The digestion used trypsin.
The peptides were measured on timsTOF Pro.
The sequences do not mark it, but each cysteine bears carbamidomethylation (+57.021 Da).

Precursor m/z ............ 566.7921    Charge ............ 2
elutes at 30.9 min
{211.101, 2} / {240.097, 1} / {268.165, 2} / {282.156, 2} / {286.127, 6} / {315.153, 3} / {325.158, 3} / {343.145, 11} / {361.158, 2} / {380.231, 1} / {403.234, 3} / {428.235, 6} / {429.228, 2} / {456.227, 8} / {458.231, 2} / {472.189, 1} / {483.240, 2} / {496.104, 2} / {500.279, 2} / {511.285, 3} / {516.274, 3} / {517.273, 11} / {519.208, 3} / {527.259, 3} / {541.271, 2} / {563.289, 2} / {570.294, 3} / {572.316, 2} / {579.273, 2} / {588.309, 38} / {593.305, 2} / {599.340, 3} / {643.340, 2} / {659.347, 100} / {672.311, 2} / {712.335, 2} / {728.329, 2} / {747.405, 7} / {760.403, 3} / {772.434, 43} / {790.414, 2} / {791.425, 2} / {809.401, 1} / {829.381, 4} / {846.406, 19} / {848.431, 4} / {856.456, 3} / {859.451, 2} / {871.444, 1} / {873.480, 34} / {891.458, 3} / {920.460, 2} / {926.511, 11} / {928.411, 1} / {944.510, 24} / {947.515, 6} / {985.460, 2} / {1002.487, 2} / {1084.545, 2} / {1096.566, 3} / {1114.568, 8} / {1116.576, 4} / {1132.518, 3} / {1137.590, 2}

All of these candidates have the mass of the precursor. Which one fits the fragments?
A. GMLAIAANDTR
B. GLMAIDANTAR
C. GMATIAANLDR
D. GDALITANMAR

It is C, GMATIAANLDR. Matched b and y ions stand at 2 for A, 1 for B, 8 for C and 0 for D.

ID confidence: 99%
Explained peaks: 659.347 is y6 | 772.434 is y7 | 588.309 is y5 | 873.480 is y8 | 944.510 is y9 | 517.273 is y4 | 926.511 is y9-H2O | 343.145 is b4-H2O | 456.227 is b5-H2O | 428.235 is y8-H2O^2 | 856.456 is y8-NH3 | 403.234 is y3 | 570.294 is y5-H2O | 527.259 is b6-H2O | 712.335 is b8-H2O | 361.158 is b4